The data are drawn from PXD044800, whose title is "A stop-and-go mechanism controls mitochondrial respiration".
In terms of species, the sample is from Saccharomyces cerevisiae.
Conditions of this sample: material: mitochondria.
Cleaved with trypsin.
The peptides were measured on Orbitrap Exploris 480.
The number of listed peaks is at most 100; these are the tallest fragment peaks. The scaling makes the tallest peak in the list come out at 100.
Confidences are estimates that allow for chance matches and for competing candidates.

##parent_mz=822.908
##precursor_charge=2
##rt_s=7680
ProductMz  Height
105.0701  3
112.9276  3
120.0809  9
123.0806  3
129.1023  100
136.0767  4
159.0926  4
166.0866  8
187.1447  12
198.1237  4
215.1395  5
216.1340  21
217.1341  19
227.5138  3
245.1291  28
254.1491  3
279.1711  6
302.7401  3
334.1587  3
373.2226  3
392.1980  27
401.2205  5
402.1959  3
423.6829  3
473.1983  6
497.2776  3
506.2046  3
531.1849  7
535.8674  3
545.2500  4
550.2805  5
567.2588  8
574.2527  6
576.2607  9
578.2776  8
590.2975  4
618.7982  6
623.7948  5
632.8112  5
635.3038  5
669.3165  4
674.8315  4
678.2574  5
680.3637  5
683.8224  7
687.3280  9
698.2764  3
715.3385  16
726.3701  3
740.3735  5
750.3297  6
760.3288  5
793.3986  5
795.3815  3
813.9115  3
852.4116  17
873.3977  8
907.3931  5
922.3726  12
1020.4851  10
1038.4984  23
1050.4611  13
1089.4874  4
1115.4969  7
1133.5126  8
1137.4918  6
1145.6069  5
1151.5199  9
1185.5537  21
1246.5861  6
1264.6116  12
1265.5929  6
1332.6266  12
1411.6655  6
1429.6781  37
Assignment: SKPFFWGDGDKTLF, probability 0.99
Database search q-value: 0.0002
Protein's organism: Saccharomyces cerevisiae
Cleavage: one end was not made by the enzyme
Residues the ladder does not order: S1-K2, G9-D10
What each peak is:
| m/z | ion |
|---|---|
| 1429.68 | y12 |
| 392.20 | int(PFF) |
| 1038.50 | y9 |
| 216.13 | b2 |
| 1185.55 | y10 |
| 852.41 | y8 |
| 715.34 | y12^2 |
| 1332.63 | y11 |
| 1020.49 | y9-H2O |
| 120.08 | imm F |
| 578.28 | int(PFFW) |
| 166.09 | y1 |
| 683.82 | b12^2 |
| 1265.59 | b11 |
| 1411.67 | y12-H2O |
| 1137.49 | b10 |
| 279.17 | y2 |
| 680.36 | y6 |
| 793.40 | b6 |
| 740.37 | b13^2 |
| 198.12 | b2-H2O |
| 159.09 | imm W |
| 590.30 | b5-NH3 |
| 674.83 | b12-H2O^2 |
| 373.22 | int(KPF) |
| 402.20 | int(GDKT) |
| 795.38 | y7 |
| 506.20 | int(FWGD) |
| 813.91 | precursor-H2O^2 |